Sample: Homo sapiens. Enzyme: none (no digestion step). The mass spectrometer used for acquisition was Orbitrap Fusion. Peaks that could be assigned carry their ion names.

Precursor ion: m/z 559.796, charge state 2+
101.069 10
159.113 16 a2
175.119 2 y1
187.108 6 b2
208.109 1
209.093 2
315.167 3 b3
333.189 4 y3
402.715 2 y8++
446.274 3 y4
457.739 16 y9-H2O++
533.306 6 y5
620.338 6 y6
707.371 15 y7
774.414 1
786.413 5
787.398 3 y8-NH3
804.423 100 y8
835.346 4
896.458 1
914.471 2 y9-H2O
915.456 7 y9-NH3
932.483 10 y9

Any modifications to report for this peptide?
No, none to report.

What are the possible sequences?
SVQPSSSLSAR (99%)